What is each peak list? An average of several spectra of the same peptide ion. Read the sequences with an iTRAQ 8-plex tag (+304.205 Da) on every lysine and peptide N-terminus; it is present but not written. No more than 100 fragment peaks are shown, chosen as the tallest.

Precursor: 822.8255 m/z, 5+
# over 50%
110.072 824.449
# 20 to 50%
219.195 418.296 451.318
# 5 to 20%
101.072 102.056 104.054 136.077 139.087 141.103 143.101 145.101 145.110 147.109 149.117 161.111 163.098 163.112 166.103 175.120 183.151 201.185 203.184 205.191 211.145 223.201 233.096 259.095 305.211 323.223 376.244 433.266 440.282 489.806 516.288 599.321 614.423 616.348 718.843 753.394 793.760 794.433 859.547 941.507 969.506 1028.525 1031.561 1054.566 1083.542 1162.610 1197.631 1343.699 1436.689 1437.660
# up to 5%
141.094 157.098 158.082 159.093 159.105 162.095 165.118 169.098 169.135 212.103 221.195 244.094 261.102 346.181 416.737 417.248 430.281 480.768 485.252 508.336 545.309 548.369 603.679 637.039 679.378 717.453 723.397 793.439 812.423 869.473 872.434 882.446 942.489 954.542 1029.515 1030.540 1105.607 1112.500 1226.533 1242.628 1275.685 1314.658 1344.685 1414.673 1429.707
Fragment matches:
175.120  y1 +R
417.248  y3 +LE
545.309  y4 +Q
616.348  y5 +A
753.394  y6 +H
882.446  y7 +E
1112.500  y9 +DD
1226.533  y10 +N
1436.689  y12 +PL
718.843  y12 2+
376.244  b1 +A
599.321  y5-NH3
101.072  immonium Q
102.056  immonium E
110.072  immonium H
136.077  immonium Y
305.211  whole tag
ID: AARLLVHTIYAEYVHFADLN[Deamidated]APLNDDEHAQLER (very likely, 85%); other (long shot, 15%)
Modifications: deamidation on N20
Molecular formula: C177[13C]7H281N50[15N]O56
Matched intensity: 23%
Bonds covered: 10 of 32
Order not fixed by the main ion series: A2-A21, P22-L23, L31-E32

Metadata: The sample material stems from Escherichia coli. Method used for fragmentation: HCD.